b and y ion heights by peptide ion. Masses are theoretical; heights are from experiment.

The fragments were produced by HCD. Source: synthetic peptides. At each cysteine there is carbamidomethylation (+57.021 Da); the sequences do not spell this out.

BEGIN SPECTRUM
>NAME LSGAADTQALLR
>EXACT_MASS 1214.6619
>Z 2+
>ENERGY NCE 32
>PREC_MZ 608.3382
- (175.1190,19) (y1)
- (201.1234,27) (b2)
- (258.1448,23) (b3)
- (288.2030,14) (y2)
- (329.1819,10) (b4)
- (351.2189,3) (y6^2)
- (400.2191,4) (b5)
- (401.2871,11) (y3)
- (472.3242,26) (y4)
- (508.2802,1) (y10^2)
- (515.2460,1) (b6)
- (551.7962,3) (y11^2)
- (600.3828,22) (y5)
- (701.4304,69) (y6)
- (815.3893,2) (b9)
- (816.4574,88) (y7)
- (887.4945,100) (y8)
- (958.5316,22) (y9)
- (1015.5531,89) (y10)
- (1102.5851,60) (y11)
END SPECTRUM

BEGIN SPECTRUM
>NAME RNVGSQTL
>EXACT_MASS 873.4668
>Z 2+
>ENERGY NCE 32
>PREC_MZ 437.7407
- (132.1019,45) (y1)
- (214.1242,7) (b4^2)
- (233.1496,42) (y2)
- (257.6403,5) (b5^2)
- (271.1513,11) (b2)
- (370.2197,21) (b3)
- (372.1934,5) (b7^2)
- (427.2412,48) (b4)
- (514.2732,68) (b5)
- (642.3318,100) (b6)
- (743.3795,28) (b7)
END SPECTRUM

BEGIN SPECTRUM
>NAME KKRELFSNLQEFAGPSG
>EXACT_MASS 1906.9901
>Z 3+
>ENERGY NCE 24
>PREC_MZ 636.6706
- (129.1022,4) (b2^2)
- (163.0713,2) (y2)
- (260.1241,38) (y3)
- (317.1456,22) (y4)
- (388.1827,6) (y5)
- (502.2878,1) (b8^2)
- (535.2511,2) (y6)
- (558.8298,4) (b9^2)
- (622.8591,8) (b10^2)
- (687.3804,14) (b11^2)
- (760.9146,22) (b12^2)
- (796.4332,57) (b13^2)
- (824.9439,100) (b14^2)
END SPECTRUM

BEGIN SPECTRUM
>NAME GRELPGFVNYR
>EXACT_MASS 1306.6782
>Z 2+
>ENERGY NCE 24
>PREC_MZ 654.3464
- (175.1190,38) (y1)
- (214.1299,34) (b2)
- (338.1823,6) (y2)
- (343.1725,31) (b3)
- (426.7218,22) (y7^2)
- (456.2565,38) (b4)
- (483.2638,12) (y8^2)
- (551.2936,6) (y4)
- (567.2905,6) (b10^2)
- (625.8356,22) (y10^2)
- (755.3835,9) (y6)
- (757.3992,16) (b7)
- (852.4363,100) (y7)
- (856.4676,25) (b8)
- (965.5203,28) (y8)
- (1094.5629,38) (y9)
- (1133.5739,22) (b10)
END SPECTRUM

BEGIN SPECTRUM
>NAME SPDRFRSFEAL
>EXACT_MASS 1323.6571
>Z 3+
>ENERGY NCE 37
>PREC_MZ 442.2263
- (132.1019,52) (y1)
- (185.0921,4) (b2)
- (203.1390,7) (y2)
- (300.1190,1) (b3)
- (380.1985,13) (b6^2)
- (423.7145,12) (b7^2)
- (456.2201,3) (b4)
- (497.2487,21) (b8^2)
- (513.2800,2) (y8^2)
- (561.7700,100) (b9^2)
- (570.7935,2) (y9^2)
- (597.2885,9) (b10^2)
- (603.2885,1) (b5)
- (619.3198,3) (y10^2)
- (1122.5327,2) (b9)
END SPECTRUM

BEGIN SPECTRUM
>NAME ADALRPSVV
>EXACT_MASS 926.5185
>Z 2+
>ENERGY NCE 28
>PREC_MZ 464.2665
- (118.0863,61) (y1)
- (187.0713,58) (b2)
- (217.1547,10) (y2)
- (258.1085,25) (b3)
- (304.1867,1) (y3)
- (356.1928,5) (b7^2)
- (371.1925,2) (b4)
- (371.2345,1) (y7^2)
- (401.2395,23) (y4)
- (405.7271,11) (b8^2)
- (527.2936,36) (b5)
- (557.3406,38) (y5)
- (670.4246,46) (y6)
- (711.3784,43) (b7)
- (741.4617,100) (y7)
- (810.4468,66) (b8)
- (856.4887,26) (y8)
END SPECTRUM

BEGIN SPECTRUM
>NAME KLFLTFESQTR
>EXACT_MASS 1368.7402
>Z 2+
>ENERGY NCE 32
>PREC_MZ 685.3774
- (175.1190,24) (y1)
- (242.1863,24) (b2)
- (389.2547,12) (b3)
- (491.2572,22) (y4)
- (502.3388,8) (b4)
- (620.2998,22) (y5)
- (767.3682,39) (y6)
- (868.4159,90) (y7)
- (981.5000,58) (y8)
- (1128.5684,100) (y9)
- (1241.6525,39) (y10)
END SPECTRUM

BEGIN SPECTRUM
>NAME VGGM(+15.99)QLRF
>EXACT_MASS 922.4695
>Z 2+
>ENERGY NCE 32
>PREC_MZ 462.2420
- (157.0972,17) (b2)
- (166.0863,19) (y1)
- (214.1186,8) (b3)
- (322.1874,21) (y2)
- (355.6863,5) (y5^2)
- (384.1971,4) (y6^2)
- (435.2714,17) (y3)
- (563.3300,35) (y4)
- (710.3654,6) (y5)
- (767.3868,21) (y6)
- (824.4083,100) (y7)
END SPECTRUM

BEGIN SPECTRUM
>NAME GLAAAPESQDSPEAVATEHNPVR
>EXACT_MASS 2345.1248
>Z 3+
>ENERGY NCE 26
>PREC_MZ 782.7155
- (171.1128,4) (b2)
- (242.1499,10) (b3)
- (313.1870,13) (b4)
- (371.2401,2) (y3)
- (384.2242,11) (b5)
- (485.2831,2) (y4)
- (622.3420,2) (y5)
- (660.3387,2) (y12^2)
- (703.8548,3) (y13^2)
- (751.3846,1) (y6)
- (761.3682,3) (y14^2)
- (825.4101,2) (b9)
- (852.4323,2) (y7)
- (868.9136,8) (y16^2)
- (923.4694,5) (y8)
- (933.4348,4) (y17^2)
- (981.9612,100) (y18^2)
- (1017.4798,16) (y19^2)
- (1022.5378,1) (y9)
- (1052.9983,6) (y20^2)
- (1088.5168,3) (y21^2)
- (1093.5748,1) (y10)
- (1319.6703,5) (y12)
- (1406.7023,2) (y13)
END SPECTRUM

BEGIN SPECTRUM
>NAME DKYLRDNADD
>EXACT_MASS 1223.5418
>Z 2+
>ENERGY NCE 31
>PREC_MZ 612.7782
- (134.0448,8) (y1)
- (244.1292,32) (b2)
- (249.0717,20) (y2)
- (320.1089,2) (y3)
- (407.1925,18) (b3)
- (453.2274,6) (b7^2)
- (488.7460,22) (b8^2)
- (520.2766,4) (b4)
- (546.2595,53) (b9^2)
- (555.2647,29) (y9^2)
- (676.3777,10) (b5)
- (705.2798,21) (y6)
- (791.4046,8) (b6)
- (818.3639,51) (y7)
- (905.4476,8) (b7)
- (976.4847,10) (b8)
- (981.4272,100) (y8)
- (1091.5116,5) (b9)
END SPECTRUM

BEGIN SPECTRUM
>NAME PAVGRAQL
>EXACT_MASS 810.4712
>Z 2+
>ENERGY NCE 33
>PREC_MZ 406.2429
- (132.1019,12) (y1)
- (169.0972,31) (b2)
- (260.1605,2) (y2)
- (331.1976,1) (y3)
- (340.6956,2) (b7^2)
- (481.2881,4) (b5)
- (544.3202,30) (y5)
- (552.3253,3) (b6)
- (643.3886,73) (y6)
- (680.3839,3) (b7)
- (714.4257,100) (y7)
END SPECTRUM